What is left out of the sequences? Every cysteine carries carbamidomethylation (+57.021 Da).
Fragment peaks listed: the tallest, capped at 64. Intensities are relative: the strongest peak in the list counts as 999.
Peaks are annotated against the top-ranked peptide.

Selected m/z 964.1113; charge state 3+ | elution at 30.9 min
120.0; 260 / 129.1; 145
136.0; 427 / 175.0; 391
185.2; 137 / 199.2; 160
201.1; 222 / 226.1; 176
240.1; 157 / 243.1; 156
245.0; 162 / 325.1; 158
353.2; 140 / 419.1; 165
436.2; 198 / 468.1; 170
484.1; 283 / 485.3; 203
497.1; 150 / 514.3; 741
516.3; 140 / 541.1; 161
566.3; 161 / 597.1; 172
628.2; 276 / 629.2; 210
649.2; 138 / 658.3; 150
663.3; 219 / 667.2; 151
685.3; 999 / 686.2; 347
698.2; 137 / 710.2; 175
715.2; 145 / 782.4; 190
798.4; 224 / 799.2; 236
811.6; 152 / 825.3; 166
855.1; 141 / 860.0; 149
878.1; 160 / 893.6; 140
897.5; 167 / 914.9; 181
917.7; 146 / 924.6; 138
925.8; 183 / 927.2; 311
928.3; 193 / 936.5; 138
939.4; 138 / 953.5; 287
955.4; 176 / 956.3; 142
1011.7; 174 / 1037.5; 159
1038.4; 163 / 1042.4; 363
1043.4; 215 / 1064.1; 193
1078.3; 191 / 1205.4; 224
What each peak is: Y immonium = 136.0, y1+ = 175.0, b2+ = 243.1, b4-NH3+ = 436.2, y4+ = 514.3, y5+ = 628.2, y6+ = 685.3, y6+ 13C = 686.2, b12++ = 715.2, y7+ = 798.4, y14++ = 878.1, y15++ or y8+ = 927.2, b9+ = 1037.5, y9+ = 1042.4, y9+ 13C = 1043.4, y10+ = 1205.4
Candidate: QNPLSYGYNVYEEQYDELGNPIER [almost certain, 99%]
PTMs: none; Formula: C128H184N32O45; Theoretical neutral mass: 2889.3093 Da; Bonds covered: 11 of 23

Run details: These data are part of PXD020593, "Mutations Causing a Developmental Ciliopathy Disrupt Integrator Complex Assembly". Organisms in this study: Drosophila melanogaster and Homo sapiens. Cleaved with trypsin. Data acquired on Orbitrap Fusion. Fragment m/z values are accurate only to about 0.5.